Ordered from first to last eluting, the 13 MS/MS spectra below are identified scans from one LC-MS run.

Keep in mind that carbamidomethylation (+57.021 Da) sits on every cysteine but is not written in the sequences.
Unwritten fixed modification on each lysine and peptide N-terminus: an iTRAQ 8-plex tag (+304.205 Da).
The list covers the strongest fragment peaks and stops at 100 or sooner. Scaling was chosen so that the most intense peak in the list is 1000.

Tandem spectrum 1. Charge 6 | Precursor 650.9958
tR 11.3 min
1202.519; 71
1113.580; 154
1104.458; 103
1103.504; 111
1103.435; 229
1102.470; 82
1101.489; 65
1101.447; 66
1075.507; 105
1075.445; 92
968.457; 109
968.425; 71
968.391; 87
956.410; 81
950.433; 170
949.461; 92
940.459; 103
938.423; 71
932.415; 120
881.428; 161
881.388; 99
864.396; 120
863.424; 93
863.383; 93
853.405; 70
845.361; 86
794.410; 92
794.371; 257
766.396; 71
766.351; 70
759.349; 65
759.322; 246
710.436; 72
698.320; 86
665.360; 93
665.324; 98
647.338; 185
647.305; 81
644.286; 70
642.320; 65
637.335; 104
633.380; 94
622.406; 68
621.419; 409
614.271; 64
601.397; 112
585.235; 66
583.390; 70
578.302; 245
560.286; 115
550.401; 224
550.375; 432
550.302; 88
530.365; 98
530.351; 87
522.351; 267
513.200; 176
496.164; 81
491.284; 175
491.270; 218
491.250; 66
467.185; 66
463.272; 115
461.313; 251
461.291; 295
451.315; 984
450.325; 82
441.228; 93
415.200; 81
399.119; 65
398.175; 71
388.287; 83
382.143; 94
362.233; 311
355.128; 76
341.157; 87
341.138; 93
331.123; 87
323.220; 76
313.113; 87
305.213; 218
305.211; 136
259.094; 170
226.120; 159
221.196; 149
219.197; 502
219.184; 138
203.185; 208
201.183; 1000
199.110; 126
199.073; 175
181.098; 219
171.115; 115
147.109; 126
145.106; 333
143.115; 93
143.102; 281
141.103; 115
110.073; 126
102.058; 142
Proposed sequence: GESSESSPQDGDAPKPTIEEGGSSENVAVK, probability 90%
Intensity explained: 30%
Interpreted peaks: {"intact tag": 305.211, "internal SEN-H2O": 313.113, "internal SEN": 331.123, "b1": 362.233, "internal PTIE": 441.228, "y1": 451.315, "a2": 463.272, "b2": 491.270, "a3": 550.302, "y2": 550.375, "b3-H2O": 560.286, "b3": 578.302, "internal APK": 601.397, "y3": 621.419, "b4-H2O": 647.338, "b4": 665.324, "b5": 794.371, "b6-H2O": 863.383, "b6": 881.428, "b7-H2O": 950.433, "b7": 968.457}

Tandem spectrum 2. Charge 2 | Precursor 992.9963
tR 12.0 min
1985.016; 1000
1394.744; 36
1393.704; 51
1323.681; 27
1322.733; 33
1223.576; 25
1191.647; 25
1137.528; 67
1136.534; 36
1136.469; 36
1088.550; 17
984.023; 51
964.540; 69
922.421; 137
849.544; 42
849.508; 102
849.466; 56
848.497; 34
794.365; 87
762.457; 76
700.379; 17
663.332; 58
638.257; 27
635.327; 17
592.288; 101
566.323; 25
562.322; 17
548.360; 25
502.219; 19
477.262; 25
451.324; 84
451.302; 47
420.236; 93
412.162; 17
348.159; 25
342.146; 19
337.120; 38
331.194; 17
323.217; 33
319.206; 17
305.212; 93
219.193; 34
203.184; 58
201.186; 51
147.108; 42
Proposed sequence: DGDAMQVDSPVDK, probability 99%
Intensity explained: 71%
Interpreted peaks: {"intact tag": 305.212, "b1": 420.236, "y1": 451.324, "b2": 477.262, "b3": 592.288, "a4": 635.327, "b4": 663.332, "y4": 762.457, "b5": 794.365, "y5": 849.508, "b6": 922.421, "y6": 964.540, "prec-H2O 2+": 984.023, "b8": 1136.534, "y8": 1191.647, "b9": 1223.576, "y10": 1393.704, "prec": 1985.016}

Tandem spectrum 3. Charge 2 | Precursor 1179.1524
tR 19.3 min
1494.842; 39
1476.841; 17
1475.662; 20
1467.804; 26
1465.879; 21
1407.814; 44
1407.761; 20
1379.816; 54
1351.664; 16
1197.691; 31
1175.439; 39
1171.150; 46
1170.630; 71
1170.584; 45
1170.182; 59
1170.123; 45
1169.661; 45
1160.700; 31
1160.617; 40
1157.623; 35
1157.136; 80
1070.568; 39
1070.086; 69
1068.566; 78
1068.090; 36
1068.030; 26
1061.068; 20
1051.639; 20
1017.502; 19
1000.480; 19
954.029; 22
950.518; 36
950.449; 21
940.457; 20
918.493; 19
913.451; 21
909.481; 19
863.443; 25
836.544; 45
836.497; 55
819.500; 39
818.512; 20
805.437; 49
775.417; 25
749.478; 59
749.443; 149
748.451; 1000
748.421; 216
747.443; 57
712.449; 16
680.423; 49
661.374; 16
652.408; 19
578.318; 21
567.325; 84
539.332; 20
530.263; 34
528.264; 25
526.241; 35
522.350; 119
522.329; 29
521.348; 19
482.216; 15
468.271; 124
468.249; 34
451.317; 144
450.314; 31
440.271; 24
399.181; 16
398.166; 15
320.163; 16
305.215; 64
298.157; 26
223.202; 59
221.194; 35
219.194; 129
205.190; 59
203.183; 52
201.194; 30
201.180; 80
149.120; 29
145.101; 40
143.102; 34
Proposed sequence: YVIRPYTPISDPEAK, probability 99%
Intensity explained: 41%
Interpreted peaks: {"y1": 451.317, "b1": 468.271, "y2": 522.350, "b3": 680.423, "y4": 748.451, "b11 2+": 805.437, "b4-H2O": 818.512, "b4-NH3": 819.500, "b4": 836.544, "b13-H2O 2+": 909.481, "b13 2+": 918.493, "y6": 950.518, "b14 2+": 954.029, "prec-H2O 2+": 1170.182, "b7": 1197.691, "b9": 1407.814, "b10-H2O": 1476.841, "b10": 1494.842}

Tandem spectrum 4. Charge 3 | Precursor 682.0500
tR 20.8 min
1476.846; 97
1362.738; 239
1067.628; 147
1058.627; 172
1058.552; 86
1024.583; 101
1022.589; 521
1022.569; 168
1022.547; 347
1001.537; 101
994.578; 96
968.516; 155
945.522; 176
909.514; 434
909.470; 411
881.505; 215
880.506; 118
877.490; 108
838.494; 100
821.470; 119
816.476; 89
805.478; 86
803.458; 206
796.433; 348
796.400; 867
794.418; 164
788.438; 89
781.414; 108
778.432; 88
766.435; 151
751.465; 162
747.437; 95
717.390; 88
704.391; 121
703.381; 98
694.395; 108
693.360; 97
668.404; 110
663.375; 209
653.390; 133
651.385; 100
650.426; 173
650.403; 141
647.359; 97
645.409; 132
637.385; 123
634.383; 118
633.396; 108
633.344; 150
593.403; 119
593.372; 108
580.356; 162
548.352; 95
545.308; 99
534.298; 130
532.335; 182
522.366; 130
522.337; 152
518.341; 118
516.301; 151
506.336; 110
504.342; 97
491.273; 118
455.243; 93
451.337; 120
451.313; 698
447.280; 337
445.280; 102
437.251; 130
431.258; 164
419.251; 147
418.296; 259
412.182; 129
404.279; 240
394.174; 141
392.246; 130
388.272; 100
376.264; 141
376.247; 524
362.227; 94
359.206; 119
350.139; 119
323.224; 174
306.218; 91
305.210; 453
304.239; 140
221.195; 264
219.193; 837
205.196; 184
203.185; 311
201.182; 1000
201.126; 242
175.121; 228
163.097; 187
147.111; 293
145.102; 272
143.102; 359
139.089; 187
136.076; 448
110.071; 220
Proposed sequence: SLQTSFPVVSGGEK, probability 90%
Intensity explained: 13%
Interpreted peaks: {"b1": 392.246, "y1": 451.313, "y2": 580.356, "b3": 633.396, "y3": 637.385, "y10-NH3 2+": 647.359, "y4": 694.395, "b5-H2O": 803.458, "b5": 821.470, "y6": 880.506, "prec 2+": 1022.589, "y8-H2O": 1058.627}

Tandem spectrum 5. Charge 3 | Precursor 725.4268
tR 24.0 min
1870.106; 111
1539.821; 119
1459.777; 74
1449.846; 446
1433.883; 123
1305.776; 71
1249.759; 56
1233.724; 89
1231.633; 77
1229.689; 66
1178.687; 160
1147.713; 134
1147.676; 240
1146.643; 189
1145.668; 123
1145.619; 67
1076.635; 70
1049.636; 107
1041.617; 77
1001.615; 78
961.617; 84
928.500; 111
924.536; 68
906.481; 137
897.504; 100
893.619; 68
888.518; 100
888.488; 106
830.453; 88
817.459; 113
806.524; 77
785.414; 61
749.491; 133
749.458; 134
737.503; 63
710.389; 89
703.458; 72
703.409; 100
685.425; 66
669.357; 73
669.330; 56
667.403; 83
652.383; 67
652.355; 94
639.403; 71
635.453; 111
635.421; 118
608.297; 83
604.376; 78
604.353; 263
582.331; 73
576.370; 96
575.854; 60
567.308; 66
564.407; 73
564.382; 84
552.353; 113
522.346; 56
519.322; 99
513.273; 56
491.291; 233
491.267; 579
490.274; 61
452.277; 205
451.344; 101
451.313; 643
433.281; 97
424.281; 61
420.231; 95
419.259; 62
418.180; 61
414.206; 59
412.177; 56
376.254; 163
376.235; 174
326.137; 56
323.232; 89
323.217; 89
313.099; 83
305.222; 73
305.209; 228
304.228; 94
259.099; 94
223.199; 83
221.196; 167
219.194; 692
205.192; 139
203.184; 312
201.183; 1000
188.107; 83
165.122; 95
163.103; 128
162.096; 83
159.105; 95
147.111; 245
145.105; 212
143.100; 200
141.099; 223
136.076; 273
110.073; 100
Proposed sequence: KSPQEVFDALK, probability 90%
Intensity explained: 10%
Interpreted peaks: {"intact tag": 305.209, "y1": 451.313, "y10-H2O 2+": 710.389, "b1": 737.503, "b2-H2O": 806.524, "b4": 1049.636, "b5": 1178.687}

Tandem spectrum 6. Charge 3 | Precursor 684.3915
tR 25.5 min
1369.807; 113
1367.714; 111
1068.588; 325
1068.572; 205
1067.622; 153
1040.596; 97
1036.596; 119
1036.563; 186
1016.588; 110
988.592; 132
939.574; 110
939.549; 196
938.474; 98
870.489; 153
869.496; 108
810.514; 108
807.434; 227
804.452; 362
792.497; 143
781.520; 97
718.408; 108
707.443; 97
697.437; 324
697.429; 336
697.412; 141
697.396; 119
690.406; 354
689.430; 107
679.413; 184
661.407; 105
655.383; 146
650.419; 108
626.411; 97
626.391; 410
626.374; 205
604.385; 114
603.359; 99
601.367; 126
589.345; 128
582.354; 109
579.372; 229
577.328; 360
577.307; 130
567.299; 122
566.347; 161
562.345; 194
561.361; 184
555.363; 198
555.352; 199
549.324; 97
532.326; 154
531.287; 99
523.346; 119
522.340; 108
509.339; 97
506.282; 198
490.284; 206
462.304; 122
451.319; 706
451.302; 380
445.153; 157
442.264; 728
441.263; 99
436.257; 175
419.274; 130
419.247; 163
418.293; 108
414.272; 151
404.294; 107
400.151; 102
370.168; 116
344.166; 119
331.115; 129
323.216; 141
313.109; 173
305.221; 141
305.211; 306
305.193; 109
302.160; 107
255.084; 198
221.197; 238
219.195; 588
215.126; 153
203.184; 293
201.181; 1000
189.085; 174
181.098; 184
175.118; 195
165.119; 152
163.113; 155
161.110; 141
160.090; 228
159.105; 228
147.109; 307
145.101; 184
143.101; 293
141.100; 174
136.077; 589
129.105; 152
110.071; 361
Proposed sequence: HLAALEEIYQQK, probability 99%
Intensity explained: 30%
Interpreted peaks: {"imm H": 110.071, "imm Y": 136.077, "intact tag": 305.211, "a1": 414.272, "b1": 442.264, "y1": 451.319, "b2": 555.352, "y2-H2O": 561.361, "y2-NH3": 562.345, "y2": 579.372, "b3": 626.391, "b4-H2O": 679.413, "y3-NH3": 690.406, "b4": 697.429, "y3": 707.443, "b5-H2O": 792.497, "b5": 810.514, "y4": 870.489, "b6": 939.549, "a7": 1040.596, "b7": 1068.588}

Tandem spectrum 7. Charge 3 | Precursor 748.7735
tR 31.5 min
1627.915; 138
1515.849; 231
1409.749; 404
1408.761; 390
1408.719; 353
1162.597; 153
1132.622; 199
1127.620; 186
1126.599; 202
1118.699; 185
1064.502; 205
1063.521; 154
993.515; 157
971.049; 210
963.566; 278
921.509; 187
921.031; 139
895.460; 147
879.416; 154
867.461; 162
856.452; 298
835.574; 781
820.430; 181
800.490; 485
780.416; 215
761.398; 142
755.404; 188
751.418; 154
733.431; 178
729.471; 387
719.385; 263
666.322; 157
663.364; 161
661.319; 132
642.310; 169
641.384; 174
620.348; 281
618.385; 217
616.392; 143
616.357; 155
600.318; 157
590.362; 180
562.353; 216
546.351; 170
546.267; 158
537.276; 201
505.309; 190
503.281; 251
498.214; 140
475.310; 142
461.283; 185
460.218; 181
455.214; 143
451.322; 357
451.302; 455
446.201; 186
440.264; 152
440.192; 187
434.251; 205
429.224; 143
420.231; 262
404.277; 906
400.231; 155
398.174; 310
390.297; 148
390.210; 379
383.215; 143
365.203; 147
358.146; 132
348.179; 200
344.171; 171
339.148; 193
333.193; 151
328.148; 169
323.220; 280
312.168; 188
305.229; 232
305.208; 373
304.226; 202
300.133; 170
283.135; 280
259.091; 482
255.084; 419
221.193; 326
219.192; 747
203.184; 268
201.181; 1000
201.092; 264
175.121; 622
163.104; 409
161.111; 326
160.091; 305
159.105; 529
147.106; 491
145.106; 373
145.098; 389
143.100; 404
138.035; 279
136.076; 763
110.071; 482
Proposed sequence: VKPGQYYALILGASR, probability 99%
Intensity explained: 19%
Interpreted peaks: {"imm Y": 136.076, "y1": 175.121, "y3": 333.193, "y4": 390.210, "b1": 404.277, "b6 2+": 641.384, "y7": 729.471, "y8": 800.490, "y14 2+": 921.031, "y9": 963.566, "b5": 1118.699, "y13": 1408.761, "b8": 1515.849}

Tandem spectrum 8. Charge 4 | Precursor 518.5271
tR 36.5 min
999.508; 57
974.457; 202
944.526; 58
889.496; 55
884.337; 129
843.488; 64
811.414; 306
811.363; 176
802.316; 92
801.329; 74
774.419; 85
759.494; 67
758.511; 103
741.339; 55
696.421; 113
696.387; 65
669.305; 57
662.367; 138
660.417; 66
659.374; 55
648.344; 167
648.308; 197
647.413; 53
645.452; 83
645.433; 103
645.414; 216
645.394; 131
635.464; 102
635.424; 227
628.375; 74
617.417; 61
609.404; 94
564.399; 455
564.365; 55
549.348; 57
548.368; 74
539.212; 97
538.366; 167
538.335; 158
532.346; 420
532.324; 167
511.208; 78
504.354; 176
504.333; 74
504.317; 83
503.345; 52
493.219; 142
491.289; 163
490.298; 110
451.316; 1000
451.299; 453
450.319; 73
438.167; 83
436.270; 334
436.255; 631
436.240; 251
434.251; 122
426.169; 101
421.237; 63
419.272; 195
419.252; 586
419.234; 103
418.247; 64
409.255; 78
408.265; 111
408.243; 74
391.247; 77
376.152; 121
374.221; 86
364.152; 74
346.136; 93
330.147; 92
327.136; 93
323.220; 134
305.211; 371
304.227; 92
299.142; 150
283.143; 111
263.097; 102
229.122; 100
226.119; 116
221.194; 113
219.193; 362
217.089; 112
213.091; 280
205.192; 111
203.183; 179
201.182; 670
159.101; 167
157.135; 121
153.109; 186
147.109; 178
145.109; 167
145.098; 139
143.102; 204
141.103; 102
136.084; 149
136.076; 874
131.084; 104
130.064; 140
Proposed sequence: MPDYYFDTVALK, probability 90%
Intensity explained: 24%
Interpreted peaks: {"imm Y": 136.076, "intact tag": 305.211, "internal PDY": 376.152, "a1": 408.265, "b1": 436.255, "y1": 451.316, "internal PDYY": 539.212, "y2": 564.399, "b3": 648.344, "b5": 974.457}

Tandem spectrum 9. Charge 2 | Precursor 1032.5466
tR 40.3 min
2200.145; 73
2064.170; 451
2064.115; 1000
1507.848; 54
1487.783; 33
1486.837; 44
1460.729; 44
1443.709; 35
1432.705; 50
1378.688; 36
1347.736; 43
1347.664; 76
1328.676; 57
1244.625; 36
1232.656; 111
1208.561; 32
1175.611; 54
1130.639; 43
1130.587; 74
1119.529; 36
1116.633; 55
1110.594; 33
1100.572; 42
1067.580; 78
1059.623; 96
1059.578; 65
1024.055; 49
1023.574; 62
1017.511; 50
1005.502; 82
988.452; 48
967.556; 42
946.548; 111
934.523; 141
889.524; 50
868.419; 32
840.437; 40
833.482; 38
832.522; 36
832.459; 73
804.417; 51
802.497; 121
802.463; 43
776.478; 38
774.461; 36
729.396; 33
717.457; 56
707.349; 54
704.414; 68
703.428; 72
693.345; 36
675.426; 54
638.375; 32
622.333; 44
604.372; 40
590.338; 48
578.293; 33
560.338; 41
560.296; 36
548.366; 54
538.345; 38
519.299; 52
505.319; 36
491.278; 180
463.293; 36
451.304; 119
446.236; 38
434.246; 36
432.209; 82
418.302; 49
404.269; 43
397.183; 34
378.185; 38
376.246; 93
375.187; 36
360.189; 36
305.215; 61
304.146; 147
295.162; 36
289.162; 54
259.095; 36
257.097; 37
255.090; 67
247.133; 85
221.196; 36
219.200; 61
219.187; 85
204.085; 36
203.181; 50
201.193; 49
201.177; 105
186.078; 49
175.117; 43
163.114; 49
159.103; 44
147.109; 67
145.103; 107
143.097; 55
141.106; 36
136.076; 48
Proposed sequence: ADLLDINGQIFAEQGR, probability 99%
Intensity explained: 30%
Interpreted peaks: {"y1": 175.117, "intact tag": 305.215, "b1": 376.246, "b2": 491.278, "b3": 604.372, "y6": 707.349, "b4": 717.457, "b5": 832.459, "y9": 1005.502, "prec-NH3 2+": 1024.055, "b8": 1116.633, "y11": 1232.656, "y12": 1347.664, "y13-NH3": 1443.709, "y13": 1460.729, "b11-H2O": 1486.837, "b11-NH3": 1487.783, "prec": 2064.115}

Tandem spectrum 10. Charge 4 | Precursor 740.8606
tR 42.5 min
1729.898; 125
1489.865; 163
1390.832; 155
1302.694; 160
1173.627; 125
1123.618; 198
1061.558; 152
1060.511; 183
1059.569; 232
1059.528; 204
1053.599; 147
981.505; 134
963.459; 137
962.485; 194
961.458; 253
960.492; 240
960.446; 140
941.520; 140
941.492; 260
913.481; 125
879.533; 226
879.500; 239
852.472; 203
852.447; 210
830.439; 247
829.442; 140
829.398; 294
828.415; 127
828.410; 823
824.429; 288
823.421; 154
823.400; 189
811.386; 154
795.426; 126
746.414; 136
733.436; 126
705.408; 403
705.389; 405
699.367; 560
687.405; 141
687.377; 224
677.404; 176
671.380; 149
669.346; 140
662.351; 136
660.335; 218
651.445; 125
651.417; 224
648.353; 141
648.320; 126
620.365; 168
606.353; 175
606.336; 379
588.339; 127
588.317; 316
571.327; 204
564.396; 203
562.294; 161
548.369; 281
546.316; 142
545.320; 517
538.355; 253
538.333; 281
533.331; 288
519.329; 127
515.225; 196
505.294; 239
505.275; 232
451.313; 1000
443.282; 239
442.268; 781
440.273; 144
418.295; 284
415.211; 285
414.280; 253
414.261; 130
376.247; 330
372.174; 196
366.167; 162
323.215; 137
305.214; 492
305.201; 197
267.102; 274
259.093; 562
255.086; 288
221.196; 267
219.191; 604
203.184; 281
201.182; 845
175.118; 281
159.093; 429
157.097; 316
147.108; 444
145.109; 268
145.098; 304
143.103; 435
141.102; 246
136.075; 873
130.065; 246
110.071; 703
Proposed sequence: AETVFEGDGGGYYAWSSPMLSK, probability 99%
Intensity explained: 21%
Interpreted peaks: {"imm Y": 136.075, "imm W": 159.093, "intact tag": 305.214, "b1": 376.247, "y5 2+": 440.273, "y1": 451.313, "b2": 505.294, "y2": 538.355, "b3-H2O": 588.339, "b3": 606.336, "y3": 651.445, "b4-H2O": 687.405, "b4": 705.408, "b5": 852.472, "y5": 879.533, "b6": 981.505, "y7": 1053.599}

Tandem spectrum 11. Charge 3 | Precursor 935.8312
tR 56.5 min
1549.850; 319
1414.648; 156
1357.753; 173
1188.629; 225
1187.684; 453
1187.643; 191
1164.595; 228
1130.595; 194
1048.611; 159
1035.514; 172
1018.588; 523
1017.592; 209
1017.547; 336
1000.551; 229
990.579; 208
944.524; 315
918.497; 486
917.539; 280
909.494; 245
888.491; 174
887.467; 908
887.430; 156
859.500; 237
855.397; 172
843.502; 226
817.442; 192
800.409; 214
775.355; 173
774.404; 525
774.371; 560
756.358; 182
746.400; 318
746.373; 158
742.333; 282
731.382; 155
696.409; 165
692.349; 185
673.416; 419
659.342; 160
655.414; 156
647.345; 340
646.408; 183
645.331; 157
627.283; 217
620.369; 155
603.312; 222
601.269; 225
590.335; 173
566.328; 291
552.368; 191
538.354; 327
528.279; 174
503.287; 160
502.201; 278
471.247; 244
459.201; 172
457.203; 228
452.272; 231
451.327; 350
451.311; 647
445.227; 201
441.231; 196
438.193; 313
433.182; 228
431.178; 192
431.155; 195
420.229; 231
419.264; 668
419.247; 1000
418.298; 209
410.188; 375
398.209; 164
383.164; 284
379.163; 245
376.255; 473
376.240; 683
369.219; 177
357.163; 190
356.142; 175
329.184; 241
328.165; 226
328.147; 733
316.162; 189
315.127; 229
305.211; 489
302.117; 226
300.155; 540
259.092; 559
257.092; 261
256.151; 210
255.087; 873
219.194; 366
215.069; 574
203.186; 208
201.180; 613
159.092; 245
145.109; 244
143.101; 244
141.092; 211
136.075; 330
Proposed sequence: APSLPFTPGM[Oxidation]EAVGIVTAVGSGLTGR, probability 90%
Intensity explained: 16%
Interpreted peaks: {"intact tag": 305.211, "y3-NH3": 316.162, "b1": 376.255, "y5": 503.287, "y6": 590.335, "y7": 647.345, "b4-H2O": 655.414, "b4": 673.416, "y9": 817.442, "b6": 917.539, "y10": 918.497, "y11-NH3": 1000.551, "b7": 1018.588, "y13": 1187.684, "y15": 1357.753}

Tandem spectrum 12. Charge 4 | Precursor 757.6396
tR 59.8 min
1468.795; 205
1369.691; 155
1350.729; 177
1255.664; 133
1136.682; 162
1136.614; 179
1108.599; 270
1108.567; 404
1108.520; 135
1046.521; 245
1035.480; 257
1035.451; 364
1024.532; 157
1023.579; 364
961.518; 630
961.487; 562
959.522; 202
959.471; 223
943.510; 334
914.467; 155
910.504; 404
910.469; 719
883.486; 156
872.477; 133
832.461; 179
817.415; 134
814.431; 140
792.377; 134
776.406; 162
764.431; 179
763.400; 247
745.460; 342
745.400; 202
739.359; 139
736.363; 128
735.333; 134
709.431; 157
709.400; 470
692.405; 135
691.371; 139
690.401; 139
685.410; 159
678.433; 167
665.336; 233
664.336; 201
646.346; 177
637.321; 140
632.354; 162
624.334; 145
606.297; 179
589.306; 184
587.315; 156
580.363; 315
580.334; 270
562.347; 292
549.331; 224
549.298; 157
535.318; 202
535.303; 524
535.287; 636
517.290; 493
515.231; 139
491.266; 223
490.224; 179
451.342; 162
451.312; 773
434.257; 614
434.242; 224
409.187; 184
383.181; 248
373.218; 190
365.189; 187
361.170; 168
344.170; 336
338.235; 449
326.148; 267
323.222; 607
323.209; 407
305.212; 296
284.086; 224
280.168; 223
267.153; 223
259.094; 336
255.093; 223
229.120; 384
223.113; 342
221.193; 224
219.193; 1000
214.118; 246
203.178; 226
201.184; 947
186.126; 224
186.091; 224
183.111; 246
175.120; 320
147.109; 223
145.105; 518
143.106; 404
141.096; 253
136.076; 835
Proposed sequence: ETPLSEFFNVEVTALSSYEEK, probability 99%
Intensity explained: 25%
Interpreted peaks: {"imm Y": 136.076, "intact tag": 305.212, "internal FFN": 409.187, "b1": 434.257, "y1": 451.312, "b2-H2O": 517.290, "b2": 535.303, "y2-H2O": 562.347, "y2": 580.363, "b3": 632.354, "y3": 709.400, "b5": 832.461, "y4": 872.477, "b6-H2O": 943.510, "b6": 961.518, "y6": 1046.521, "b7": 1108.567, "b8": 1255.664, "b9": 1369.691}

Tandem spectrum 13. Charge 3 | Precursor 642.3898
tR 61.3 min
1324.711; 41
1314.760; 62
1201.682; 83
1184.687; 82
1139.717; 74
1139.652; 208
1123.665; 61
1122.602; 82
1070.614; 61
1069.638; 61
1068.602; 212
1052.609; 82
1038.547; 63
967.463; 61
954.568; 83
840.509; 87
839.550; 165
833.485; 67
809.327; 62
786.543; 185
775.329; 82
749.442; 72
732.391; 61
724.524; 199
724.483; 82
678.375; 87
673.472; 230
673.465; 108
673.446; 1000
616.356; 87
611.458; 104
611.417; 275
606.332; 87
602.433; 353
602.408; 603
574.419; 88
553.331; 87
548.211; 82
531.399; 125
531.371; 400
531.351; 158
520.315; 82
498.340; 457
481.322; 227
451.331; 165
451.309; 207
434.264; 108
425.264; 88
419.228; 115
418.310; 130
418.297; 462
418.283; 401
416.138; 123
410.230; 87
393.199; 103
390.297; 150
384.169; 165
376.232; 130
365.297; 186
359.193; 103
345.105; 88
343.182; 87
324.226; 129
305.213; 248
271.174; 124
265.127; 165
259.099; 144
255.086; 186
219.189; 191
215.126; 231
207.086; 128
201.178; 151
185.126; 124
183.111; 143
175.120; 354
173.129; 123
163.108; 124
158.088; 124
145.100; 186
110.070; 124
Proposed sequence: LLAAIANDDILPILR, probability 99%
Intensity explained: 44%
Interpreted peaks: {"y1": 175.120, "y2-NH3": 271.174, "intact tag": 305.213, "internal ILP": 324.226, "internal NDD": 345.105, "a1": 390.297, "b1": 418.297, "y4-NH3": 481.322, "y4": 498.340, "b2": 531.371, "a3": 574.419, "b3": 602.408, "y5": 611.417, "b4": 673.446, "b5": 786.543, "y7": 839.550, "y8": 954.568, "y9": 1068.602, "b8-NH3": 1069.638, "y10-NH3": 1122.602, "y10": 1139.652, "b9": 1201.682, "b10": 1314.760}

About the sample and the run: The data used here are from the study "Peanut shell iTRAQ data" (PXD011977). The biological material was derived from Arachis hypogaea. The sample: run type: fraction series; material: shell; extract: high-pH reversed-phase peptide fraction; itraq channels: mixed treatment conditions. Proteolytic enzyme: trypsin. MS/MS acquired on TripleTOF 5600.